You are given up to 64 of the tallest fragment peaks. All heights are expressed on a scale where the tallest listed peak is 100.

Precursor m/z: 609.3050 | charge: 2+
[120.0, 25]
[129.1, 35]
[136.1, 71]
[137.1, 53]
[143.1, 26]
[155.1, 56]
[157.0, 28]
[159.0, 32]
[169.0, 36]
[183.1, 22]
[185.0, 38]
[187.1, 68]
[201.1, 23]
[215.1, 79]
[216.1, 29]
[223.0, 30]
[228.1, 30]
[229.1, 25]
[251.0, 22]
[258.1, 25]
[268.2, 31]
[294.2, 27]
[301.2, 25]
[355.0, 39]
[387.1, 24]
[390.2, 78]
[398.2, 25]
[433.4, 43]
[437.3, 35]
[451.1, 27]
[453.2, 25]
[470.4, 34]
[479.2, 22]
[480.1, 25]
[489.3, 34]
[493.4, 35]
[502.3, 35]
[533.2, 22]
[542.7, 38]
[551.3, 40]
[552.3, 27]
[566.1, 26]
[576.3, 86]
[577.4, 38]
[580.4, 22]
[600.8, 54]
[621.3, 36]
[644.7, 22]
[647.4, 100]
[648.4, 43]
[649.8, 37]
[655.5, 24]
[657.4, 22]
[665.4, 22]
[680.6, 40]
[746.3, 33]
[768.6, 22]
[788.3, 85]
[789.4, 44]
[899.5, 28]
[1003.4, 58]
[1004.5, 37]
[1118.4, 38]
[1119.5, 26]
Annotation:
* 136.1 = immonium Y
* 155.1 = y1
* 159.0 = immonium W
* 187.1 = a2
* 215.1 = b2
* 251.0 = y2-NH3
* 268.2 = y2
* 502.3 = y8^2
* 788.3 = y6
* 789.4 = y6 M+1
* 1003.4 = y8
* 1004.5 = y8 M+1
* 1118.4 = y9
* 1119.5 = y9 M+1
Interpretation: VDSQGNWYIK[+8.0142] 99%
Calculated monoisotopic mass: 1216.5968 Da | Explained intensity: 29% | Backbone bonds with an ion: 5 of 9 | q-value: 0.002 | Source protein: E3 ubiquitin-protein ligase DMA2 (DMA2, P53924) | Protein's organism: Saccharomyces cerevisiae | Measured neutral mass: 1216.595 Da | Order taken from the database: S3-Q4, G5-Y8

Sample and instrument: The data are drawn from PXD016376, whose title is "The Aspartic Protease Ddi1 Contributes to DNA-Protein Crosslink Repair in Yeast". Material from Saccharomyces cerevisiae was analysed. Sample conditions: material: chromatin fraction. The protein sample was treated with trypsin for digestion. The fragmentation method was HCD, and the measurements were made on Orbitrap Fusion. The fragment scans are low resolution (about ±0.5 m/z).